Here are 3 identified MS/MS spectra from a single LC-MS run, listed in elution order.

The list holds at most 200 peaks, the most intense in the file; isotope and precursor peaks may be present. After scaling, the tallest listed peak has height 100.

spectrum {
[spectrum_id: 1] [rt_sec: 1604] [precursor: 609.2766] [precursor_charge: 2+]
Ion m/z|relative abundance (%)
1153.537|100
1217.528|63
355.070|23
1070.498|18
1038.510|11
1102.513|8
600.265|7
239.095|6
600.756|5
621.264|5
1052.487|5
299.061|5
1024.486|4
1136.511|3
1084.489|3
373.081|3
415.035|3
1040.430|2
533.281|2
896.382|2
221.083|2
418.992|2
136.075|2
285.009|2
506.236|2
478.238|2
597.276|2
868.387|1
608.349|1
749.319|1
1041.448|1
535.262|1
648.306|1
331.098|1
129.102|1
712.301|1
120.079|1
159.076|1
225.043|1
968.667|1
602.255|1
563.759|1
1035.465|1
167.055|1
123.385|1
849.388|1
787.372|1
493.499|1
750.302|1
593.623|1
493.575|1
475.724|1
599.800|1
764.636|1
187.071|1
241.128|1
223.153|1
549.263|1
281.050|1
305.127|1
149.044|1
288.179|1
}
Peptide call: DAYRDQFRM[Oxidation] - highly likely, 90%
Calculated monoisotopic mass: 1216.5295 Da; Intensity explained: 41%; Observed mass: 1216.539 Da
Explained peaks: 120.079 -> imm. F; 136.075 -> imm. Y; 159.076 -> a2; 187.071 -> b2; 305.127 -> y2-NH3; 478.238 -> a4; 506.236 -> b4; 533.281 -> y4-CH4SO; 597.276 -> y4; 600.265 -> precursor-H2O 2+; 600.756 -> precursor-NH3 2+; 621.264 -> b5; 648.306 -> y5-CH4SO; 712.301 -> y5; 749.319 -> b6; 868.387 -> a7; 896.382 -> b7; 1024.486 -> a8; 1035.465 -> b8-NH3; 1038.510 -> y8-CH4SO; 1052.487 -> b8; 1084.489 -> y8-H2O; 1102.513 -> y8; 1217.528 -> precursor

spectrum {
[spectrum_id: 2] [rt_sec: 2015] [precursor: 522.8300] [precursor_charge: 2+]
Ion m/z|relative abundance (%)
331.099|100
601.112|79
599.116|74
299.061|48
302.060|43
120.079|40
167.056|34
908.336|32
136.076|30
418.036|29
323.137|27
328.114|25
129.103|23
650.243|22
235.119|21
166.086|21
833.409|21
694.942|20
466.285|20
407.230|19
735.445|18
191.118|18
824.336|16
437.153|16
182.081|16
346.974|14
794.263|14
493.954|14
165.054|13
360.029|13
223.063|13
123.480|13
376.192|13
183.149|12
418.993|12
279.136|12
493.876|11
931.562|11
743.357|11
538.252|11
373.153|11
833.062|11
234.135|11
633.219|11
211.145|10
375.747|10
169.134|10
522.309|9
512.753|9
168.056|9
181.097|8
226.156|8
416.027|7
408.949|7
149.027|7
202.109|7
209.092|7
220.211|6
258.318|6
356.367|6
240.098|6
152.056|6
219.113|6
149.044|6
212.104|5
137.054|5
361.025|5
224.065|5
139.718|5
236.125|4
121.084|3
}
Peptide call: LPVSKIPKY - highly likely, 90%
Calculated monoisotopic mass: 1043.6379 Da; Intensity explained: 11%; Observed mass: 1043.645 Da
Explained peaks: 136.076 -> imm. Y; 182.081 -> y1; 183.149 -> a2; 211.145 -> b2; 407.230 -> y3; 466.285 -> y8 2+; 735.445 -> y6; 931.562 -> y8

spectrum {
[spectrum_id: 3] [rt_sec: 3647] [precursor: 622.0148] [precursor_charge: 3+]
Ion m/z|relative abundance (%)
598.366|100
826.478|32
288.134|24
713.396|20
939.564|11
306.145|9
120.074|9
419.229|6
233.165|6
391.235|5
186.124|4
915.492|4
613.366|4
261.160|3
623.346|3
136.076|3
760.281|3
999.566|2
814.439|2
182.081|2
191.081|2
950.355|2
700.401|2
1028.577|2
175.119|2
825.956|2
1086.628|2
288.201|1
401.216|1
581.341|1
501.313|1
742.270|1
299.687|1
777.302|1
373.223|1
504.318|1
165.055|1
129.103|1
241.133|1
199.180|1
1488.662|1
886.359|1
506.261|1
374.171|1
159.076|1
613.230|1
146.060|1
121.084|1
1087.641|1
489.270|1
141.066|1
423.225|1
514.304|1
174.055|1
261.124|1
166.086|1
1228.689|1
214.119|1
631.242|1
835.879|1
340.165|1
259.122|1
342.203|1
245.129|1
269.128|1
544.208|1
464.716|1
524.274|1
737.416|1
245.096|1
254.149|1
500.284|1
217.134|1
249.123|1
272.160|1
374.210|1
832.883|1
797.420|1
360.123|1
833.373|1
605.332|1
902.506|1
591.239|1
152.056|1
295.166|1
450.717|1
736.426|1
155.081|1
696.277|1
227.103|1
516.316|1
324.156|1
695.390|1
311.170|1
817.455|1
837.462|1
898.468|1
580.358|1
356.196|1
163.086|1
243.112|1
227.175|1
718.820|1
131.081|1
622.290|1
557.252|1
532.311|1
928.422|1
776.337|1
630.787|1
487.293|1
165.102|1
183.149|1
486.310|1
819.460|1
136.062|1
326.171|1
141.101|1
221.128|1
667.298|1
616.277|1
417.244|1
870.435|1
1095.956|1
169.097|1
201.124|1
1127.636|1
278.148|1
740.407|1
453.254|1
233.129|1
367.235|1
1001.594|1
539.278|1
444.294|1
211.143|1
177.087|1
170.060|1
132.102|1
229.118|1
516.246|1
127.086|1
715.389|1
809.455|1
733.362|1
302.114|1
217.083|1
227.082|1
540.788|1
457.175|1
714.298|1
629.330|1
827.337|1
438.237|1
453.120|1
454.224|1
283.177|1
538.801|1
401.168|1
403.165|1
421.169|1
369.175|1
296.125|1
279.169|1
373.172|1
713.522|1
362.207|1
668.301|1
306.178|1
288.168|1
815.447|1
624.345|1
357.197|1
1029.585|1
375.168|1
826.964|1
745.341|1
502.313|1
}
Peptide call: NVPPEVTVLTNSPVELR - highly likely, 90%
Calculated monoisotopic mass: 1863.0102 Da; Intensity explained: 8%; Observed mass: 1863.023 Da
Explained peaks: 175.119 -> y1; 186.124 -> a2; 214.119 -> b2; 283.177 -> a3; 288.201 -> y2; 311.170 -> b3; 417.244 -> y3; 516.316 -> y4; 613.366 -> y5; 700.401 -> y6; 797.420 -> y7-NH3; 814.439 -> y7; 815.447 -> y7 isotope; 817.455 -> y15-NH3 2+; 825.956 -> y15 2+; 898.468 -> y8-NH3; 915.492 -> y8; 1028.577 -> y9; 1029.585 -> y9 isotope; 1127.636 -> y10; 1228.689 -> y11

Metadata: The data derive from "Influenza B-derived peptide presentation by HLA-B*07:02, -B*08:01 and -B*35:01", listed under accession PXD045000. The sample comes from Homo sapiens. Experimental condition: strain: C1R.B*35:01; material: B-lymphoblastoid cells; genotype: transfected with HLA-B*35:01; treatment: uninfected; extract: HLA class I peptides immunopurified with W6/32 antibody; fraction: pool 6. Digestion protocol: none (no protease). The instrument in this experiment was Q Exactive.